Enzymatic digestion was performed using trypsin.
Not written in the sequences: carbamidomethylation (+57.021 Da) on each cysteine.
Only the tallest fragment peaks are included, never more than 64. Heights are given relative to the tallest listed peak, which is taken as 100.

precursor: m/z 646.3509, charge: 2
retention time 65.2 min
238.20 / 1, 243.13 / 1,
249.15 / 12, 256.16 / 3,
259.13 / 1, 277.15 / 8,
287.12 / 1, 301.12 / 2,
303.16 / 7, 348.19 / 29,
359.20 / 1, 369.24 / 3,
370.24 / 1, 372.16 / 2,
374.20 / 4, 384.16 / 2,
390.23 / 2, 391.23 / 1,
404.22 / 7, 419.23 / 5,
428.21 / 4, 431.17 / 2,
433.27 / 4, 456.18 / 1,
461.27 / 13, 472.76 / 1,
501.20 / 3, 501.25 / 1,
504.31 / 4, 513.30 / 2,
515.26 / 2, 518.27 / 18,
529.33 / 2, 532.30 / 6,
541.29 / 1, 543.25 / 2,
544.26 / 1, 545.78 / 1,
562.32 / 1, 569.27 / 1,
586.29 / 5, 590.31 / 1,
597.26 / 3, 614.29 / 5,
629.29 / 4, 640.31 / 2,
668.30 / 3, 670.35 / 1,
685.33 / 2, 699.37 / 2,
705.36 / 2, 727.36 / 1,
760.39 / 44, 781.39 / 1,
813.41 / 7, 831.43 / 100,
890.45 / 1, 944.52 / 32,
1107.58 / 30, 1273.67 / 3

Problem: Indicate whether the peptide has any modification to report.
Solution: No, none to report.

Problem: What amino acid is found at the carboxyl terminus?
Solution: Lysine (K)

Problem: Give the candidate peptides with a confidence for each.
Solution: ALYIALENWAK (very high)

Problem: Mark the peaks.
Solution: 404.22 = y3 +WAK, 518.27 = y4 +N, 760.39 = y6 +LE, 831.43 = y7 +A, 944.52 = y8 +I, 472.76 = y8^2+, 1107.58 = y9 +Y, 348.19 = b3 +ALY, 461.27 = b4 +I, 532.30 = b5 +A, 501.25 = y4-NH3, 629.29 = y5-H2O, 813.41 = y7-H2O, 545.78 = y9-NH3^2+, 277.15 = int. LY, 372.16 = int. NWA, 390.23 = int. LYI, 428.21 = int. ALEN, 501.20 = int. ENWA, 543.25 = int. LENW

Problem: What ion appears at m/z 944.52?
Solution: The peak at m/z 944.52 is y8: the last 8 residues (IALENWAK), charge 1+.

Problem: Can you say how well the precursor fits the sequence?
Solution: The error is -7.7 ppm, given a calculated m/z of 646.3559.

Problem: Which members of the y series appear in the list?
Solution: y3, y4, y6, y7, y8 and y9.

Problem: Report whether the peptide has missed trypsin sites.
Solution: Zero missed sites.